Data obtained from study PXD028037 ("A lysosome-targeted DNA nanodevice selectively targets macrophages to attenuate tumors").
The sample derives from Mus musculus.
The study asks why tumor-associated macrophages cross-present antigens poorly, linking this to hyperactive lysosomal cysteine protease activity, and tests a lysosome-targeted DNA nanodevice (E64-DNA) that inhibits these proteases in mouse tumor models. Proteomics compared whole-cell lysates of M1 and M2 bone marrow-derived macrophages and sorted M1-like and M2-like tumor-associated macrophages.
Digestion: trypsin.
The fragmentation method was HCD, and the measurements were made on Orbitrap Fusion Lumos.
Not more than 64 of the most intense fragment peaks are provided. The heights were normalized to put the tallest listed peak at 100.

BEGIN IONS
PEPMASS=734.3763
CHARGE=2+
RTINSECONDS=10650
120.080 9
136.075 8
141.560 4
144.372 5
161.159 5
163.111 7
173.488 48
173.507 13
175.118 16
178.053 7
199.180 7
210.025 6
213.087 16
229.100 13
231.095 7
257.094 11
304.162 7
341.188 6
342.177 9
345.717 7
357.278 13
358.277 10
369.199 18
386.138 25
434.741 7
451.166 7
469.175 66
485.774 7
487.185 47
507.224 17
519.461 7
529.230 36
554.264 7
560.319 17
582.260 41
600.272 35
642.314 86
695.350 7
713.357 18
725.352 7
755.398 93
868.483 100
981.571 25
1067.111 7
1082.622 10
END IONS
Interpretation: C[Pyro-carbamidomethyl]LETLLILC[Carbamidomethyl]GHR
P(correct): 75%
Observed mass: 1466.738 Da
Fragment matches:
y_1: 175.118
a_2: 229.100
b_2: 257.094
y_3: 369.199
b_3: 386.138
y_7²⁺: 434.741
b_4-H2O: 469.175
b_4: 487.185
y_4: 529.230
b_5-H2O: 582.260
b_5: 600.272
y_5: 642.314
b_6-H2O: 695.350
b_6: 713.357
y_6: 755.398
y_7: 868.483
y_8: 981.571
y_9: 1082.622